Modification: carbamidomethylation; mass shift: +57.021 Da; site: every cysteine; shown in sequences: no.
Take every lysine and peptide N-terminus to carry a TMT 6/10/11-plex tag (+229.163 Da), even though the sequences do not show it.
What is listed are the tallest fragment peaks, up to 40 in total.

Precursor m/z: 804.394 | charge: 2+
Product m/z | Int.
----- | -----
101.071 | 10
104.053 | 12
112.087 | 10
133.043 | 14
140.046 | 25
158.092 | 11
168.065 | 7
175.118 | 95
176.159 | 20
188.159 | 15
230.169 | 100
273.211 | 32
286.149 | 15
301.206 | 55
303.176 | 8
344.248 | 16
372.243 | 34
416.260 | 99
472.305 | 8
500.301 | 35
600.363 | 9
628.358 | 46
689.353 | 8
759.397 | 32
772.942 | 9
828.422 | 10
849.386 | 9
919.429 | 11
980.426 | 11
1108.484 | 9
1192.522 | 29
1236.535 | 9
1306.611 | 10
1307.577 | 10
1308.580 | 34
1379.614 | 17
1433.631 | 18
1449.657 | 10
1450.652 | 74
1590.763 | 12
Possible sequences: {"AAQQMCASDLQR": 0.99}
Modifications: only the fixed ones
Elemental formula: C61[13C]4H111N20[15N]O22S2
Intensity explained: 74%
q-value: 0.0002
Protein match: Golgi apparatus protein 1 (NEMVEDRAFT_v1g81294, A7RHA9)
Protein positions: 64-75
Order taken from the database: A7-D9
Fragment ions: 101.071 imm Q, 104.053 imm M, 112.087 imm R-NH3, 133.043 imm C(cam), 158.092 y1-NH3, 175.118 y1, 230.169 intact tag, 273.211 a1, 286.149 y2-NH3, 301.206 b1, 303.176 y2, 344.248 a2, 372.243 b2, 416.260 y3, 472.305 a3, 500.301 b3, 600.363 a4, 628.358 b4, 689.353 y6, 759.397 b5, 849.386 y7, 919.429 b6, 980.426 y8, 1108.484 y9, 1192.522 b9, 1236.535 y10, 1307.577 y11

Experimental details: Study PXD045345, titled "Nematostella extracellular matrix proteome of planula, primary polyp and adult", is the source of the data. The sample is from Nematostella vectensis. Experimental condition: material: decellularized mesoglea (extracellular matrix). The digestion used trypsin. The instrument used was Q Exactive.